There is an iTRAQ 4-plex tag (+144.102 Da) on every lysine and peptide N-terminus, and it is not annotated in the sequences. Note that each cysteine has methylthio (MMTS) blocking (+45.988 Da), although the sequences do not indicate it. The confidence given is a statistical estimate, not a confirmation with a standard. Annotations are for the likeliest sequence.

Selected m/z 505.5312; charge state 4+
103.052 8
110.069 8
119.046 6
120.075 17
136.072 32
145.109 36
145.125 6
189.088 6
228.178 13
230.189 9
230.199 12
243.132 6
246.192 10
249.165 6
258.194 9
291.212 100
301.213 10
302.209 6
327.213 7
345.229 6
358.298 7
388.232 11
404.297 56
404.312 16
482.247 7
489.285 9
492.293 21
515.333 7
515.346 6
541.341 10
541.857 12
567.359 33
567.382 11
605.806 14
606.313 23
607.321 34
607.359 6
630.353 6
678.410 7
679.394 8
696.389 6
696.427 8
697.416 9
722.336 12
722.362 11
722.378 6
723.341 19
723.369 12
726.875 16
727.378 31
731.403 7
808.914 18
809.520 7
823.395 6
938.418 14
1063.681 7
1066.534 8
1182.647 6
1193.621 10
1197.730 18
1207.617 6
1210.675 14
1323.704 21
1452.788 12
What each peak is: intact tag = 145.109; a1 = 230.199; int LE = 243.132; b1 = 258.194; y1 = 291.212; b2-H2O = 327.213; b2 = 345.229; int DK = 388.232; y2 = 404.297; b3 = 492.293; int KLE = 515.333; y6++ = 541.341; y3 = 567.359; b8++ = 605.806; b4 = 607.321; int DKLE = 630.353; b5 = 722.336; b10++ = 726.875; b6 = 823.395; b7 = 938.418; y6-H2O = 1063.681; b9 = 1323.704
Sequence: ISFDDTDKLEYLK (prob. 0.99)
Mods: only the fixed ones
Chemical formula: C84[13C]9H147N18[15N]3O28
Calculated mass: 2018.0937 Da
Mass error: +1.0 ppm
Explained intensity: 49%
Cleavages seen: 12 of 12
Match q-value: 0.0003
Order not shown by the fragments: none

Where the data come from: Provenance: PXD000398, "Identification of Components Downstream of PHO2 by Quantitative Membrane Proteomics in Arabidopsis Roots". Sample organism: Arabidopsis thaliana. Recorded for this sample: material: root; fraction: SCX fraction 48. Peptides were produced with trypsin as the protease. Acquisition was done on TripleTOF 5600.